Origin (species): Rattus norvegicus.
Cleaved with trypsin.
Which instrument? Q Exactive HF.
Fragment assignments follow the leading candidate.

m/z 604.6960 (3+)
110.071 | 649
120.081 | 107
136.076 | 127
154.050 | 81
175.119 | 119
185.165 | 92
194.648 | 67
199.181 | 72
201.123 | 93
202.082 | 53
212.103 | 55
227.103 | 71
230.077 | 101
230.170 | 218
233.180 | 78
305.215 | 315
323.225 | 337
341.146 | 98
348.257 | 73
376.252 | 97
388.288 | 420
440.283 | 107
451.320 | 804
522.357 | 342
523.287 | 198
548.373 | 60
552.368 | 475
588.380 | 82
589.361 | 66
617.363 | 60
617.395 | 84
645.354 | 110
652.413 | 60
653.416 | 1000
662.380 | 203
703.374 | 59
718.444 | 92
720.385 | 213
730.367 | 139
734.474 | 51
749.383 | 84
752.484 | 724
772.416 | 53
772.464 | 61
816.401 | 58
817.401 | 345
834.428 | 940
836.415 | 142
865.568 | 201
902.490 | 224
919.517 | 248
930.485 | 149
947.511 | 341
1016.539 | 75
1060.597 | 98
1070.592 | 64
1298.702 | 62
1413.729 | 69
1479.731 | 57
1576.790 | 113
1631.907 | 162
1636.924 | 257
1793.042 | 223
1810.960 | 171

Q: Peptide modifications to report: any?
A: Yes, it carries a TMTpro tag on K3 and a TMTpro tag on K11.

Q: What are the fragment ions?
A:
y1 +K[TMTpro]: 451.320
y2 +T: 552.368
y3 +T: 653.416
y4 +V: 752.484
y5 +I: 865.568
b2 +ND: 230.077
b3 +K[TMTpro]: 662.380
b5 +GD: 834.428
b6 +I: 947.511
b7 +I: 1060.597
y4-H2O: 734.474
b3-NH3: 645.354
b5-NH3: 817.401
b6-NH3: 930.485
a2: 202.082
a6: 919.517
internal VT: 201.123
internal K[TMTpro]GDI: 718.444
internal DK[TMTpro]GD: 720.385
intact tag: 305.215

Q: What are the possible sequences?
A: NDK[TMTpro]GDIIVTTK[TMTpro]
Confidence: confident, 99%
Also possible: none close

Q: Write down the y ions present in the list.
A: y1, y2, y3, y4 and y5.